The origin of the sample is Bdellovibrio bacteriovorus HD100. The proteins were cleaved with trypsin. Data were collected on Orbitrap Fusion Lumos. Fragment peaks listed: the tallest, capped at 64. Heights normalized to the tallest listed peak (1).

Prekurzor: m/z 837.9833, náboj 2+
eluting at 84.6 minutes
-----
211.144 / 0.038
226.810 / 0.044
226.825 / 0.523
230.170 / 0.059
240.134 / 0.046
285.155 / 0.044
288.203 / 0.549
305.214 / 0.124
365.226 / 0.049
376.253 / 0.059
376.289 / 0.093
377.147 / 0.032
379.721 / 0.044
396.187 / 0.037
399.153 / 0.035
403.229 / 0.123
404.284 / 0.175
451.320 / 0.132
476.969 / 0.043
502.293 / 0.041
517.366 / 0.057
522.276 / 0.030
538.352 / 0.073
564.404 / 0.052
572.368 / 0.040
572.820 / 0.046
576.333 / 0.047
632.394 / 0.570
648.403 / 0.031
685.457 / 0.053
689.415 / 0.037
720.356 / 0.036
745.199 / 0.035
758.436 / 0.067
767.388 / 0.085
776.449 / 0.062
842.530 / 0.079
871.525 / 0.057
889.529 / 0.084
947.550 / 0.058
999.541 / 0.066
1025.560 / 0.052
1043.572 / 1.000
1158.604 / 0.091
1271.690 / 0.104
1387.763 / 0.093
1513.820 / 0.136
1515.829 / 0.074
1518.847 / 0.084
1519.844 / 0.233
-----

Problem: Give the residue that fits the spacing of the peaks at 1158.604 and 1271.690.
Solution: gap=113.086; residue=leucine or isoleucine (L/I); residue mass=113.084

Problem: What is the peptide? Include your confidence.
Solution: (tmtpro)-VLDPLLTTDDLR
Match probability: 0.99

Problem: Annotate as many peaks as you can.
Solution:
211.144 internal-PL
288.203 y2+
305.214 intact tag
376.289 a1+
403.229 y3+
404.284 b1+
517.366 b2+
632.394 b3+
720.356 y6+
842.530 b5+
1025.560 y9-H2O+
1043.572 y9+
1158.604 y10+
1271.690 y11+
1387.763 b10+

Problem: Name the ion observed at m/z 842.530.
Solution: The peak at m/z 842.530 is the ion b5+, which here means the first 5 residues (VLDPL), charge 1+.

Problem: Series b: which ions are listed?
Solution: b1, b2, b3, b5 and b10.